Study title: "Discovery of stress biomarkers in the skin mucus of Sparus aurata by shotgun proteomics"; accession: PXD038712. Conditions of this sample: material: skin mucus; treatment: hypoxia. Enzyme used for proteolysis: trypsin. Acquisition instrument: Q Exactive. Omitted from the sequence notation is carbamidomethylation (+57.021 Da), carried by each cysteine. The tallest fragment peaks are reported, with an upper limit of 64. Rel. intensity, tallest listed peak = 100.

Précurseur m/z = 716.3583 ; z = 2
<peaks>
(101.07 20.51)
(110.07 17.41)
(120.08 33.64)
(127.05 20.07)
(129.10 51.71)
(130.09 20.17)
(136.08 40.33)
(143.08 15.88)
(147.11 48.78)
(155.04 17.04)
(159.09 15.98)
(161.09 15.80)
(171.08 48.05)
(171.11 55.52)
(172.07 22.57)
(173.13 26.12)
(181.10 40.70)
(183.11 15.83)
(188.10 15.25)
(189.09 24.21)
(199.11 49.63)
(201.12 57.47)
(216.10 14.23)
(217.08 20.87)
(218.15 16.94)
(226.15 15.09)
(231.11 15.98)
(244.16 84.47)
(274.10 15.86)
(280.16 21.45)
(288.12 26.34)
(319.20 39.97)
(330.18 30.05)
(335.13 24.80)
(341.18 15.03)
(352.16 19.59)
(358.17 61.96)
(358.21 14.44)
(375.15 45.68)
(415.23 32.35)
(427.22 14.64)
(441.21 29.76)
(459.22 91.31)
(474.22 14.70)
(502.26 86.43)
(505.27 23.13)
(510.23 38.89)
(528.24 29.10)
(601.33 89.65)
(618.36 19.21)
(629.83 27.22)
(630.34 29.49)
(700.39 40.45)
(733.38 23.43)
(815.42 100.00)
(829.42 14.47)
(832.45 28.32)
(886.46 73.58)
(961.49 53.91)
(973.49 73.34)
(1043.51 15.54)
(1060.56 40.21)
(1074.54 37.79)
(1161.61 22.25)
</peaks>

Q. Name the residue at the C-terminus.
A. K = lysine.

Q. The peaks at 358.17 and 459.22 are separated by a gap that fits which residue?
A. With a residue mass of 101.05, threonine (T) matches the gap of 101.05.

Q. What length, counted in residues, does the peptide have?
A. 14 residues in total.

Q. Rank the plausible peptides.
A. [Gln->pyro-Glu]-QFVTSADVVSGNPK
Chance of being right: 99%

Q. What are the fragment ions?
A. 101.07 (imm. Q), 120.08 (imm. F), 129.10 (y1-H2O), 130.09 (y1-NH3), 147.11 (y1), 161.09 (TS-CO internal), 171.08 (TS-H2O internal), 172.07 (GN internal), 173.13 (VT-CO internal), 183.11 (VT-H2O internal), 189.09 (TS internal), 201.12 (VT internal), 226.15 (y2-H2O), 231.11 (a2), 244.16 (y2), 274.10 (SAD internal), 330.18 (a3), 341.18 (y3-NH3), 358.17 (b3), 358.21 (y3), 375.15 (TSAD internal), 415.23 (y4), 441.21 (b4-H2O), 459.22 (b4), 502.26 (y5), 528.24 (b5-H2O), 601.33 (y6), 700.39 (y7), 815.42 (y8), 886.46 (y9), 973.49 (y10), 1074.54 (y11)

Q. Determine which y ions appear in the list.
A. y1, y2, y3, y4, y5, y6, y7, y8, y9, y10 and y11.